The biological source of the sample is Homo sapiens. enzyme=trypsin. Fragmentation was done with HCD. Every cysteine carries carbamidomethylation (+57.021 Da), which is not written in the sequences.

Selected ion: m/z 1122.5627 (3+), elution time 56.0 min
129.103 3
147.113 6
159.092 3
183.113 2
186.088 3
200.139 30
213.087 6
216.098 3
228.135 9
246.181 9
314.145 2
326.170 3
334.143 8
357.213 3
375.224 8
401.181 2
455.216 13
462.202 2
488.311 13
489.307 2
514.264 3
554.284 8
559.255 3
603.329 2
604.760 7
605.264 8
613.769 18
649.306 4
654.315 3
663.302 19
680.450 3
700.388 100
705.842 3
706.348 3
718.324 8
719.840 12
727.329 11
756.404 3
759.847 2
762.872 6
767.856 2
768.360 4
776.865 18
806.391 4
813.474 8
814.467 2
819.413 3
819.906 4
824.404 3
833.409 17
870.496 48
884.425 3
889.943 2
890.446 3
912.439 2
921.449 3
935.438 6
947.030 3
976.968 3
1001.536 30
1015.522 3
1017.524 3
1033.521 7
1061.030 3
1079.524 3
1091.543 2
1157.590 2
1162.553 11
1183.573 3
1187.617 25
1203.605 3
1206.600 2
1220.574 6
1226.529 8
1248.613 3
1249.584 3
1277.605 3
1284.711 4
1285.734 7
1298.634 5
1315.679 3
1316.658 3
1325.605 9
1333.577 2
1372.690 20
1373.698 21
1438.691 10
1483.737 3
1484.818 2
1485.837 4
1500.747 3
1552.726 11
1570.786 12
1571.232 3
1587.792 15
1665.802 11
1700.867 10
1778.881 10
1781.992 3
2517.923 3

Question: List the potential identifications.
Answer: {"NLPGGAWHSIEGSM(+15.99)VILSQGQWMGLPDLEVK": "99%"}

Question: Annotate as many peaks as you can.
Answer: 147.11: y1 | 246.18: y2 | 375.22: y3 | 488.31: y4 | 603.33: y5 | 700.39: y6 | 813.47: y7 | 870.50: y8 | 1001.54: y9 | 1187.62: y10 | 1315.68: y11 | 1372.69: y12 | 1500.75: y13 | 1587.79: y14 | 1700.87: y15 | 228.14: b2 | 833.41: b8 | 1033.52: b10 | 1162.55: b11 | 727.33: b14^2 | 1552.73: b15 | 776.87: b15^2 | 1665.80: b16 | 1778.88: b17 | 889.94: b17^2 | 1248.61: b23^2 | 129.10: y1-H2O | 357.21: y3-H2O | 1298.63: y11-NH3 | 1483.74: y13-NH3 | 1015.52: b10-H2O | 718.32: b14-H2O^2 | 767.86: b15-H2O^2 | 768.36: b15-NH3^2 | 824.40: b16-H2O^2 | 200.14: a2 | 186.09: int. QG | 213.09: int. PD | 216.10: int. SQ | 314.15: int. QGQ | 326.17: int. LPD | 334.14: int. SM(+15.99)V | 401.18: int. SQGQ | 455.22: int. PDLE | 554.28: int. PDLEV | 159.09: immonium W | 890.45: b17^2 isotope | 1373.70: y12 isotope

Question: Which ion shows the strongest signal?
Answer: Identity of m/z 700.388: y6 - the last 6 residues (PDLEVK), charge 1+.

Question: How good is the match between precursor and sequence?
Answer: The calculated m/z is 1122.5601, so the error is +2.3 ppm.

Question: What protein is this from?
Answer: Oxidative stress-induced growth inhibitor 1 (OSGIN1, Q9UJX0), residues 125 to 155.

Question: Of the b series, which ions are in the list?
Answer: b2, b8, b10, b11, b14, b15, b16, b17 and b23.